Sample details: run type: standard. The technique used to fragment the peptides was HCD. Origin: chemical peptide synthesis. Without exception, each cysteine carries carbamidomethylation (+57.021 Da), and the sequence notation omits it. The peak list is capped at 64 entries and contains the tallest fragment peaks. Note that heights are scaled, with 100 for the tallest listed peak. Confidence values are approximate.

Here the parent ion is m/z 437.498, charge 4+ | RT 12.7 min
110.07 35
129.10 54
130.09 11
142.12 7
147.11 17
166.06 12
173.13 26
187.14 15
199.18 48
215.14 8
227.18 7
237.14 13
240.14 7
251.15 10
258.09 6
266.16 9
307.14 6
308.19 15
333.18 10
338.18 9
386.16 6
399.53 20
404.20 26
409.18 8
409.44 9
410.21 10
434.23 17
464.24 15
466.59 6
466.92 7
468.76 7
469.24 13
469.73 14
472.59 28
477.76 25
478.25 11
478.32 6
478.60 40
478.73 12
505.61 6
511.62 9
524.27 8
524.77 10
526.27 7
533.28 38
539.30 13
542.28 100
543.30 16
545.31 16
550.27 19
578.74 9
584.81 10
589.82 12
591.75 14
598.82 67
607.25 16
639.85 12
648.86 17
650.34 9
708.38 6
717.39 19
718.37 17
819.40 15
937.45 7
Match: LTVHKVIHTGEKPCK
Match probability: 99%
Modified residues: only the fixed ones; Elemental formula: C77H131N23O21S; Explained intensity: 33%
Peak labels:
129.10  y1-H2O
478.60  y12^3
110.07  immonium H
404.20  y3
717.39  y12^2
648.86  y11^2
147.11  y1
819.40  y7
187.14  a2
469.73  y8-H2O^2
478.73  y8^2
639.85  y11-H2O^2
130.09  y1-NH3
410.21  y7^2
584.81  y10^2
511.62  y13^3
338.18  internal TVH
215.14  b2
526.27  y9-H2O^2
708.38  y12-H2O^2
307.14  y2
478.32  internal HKVI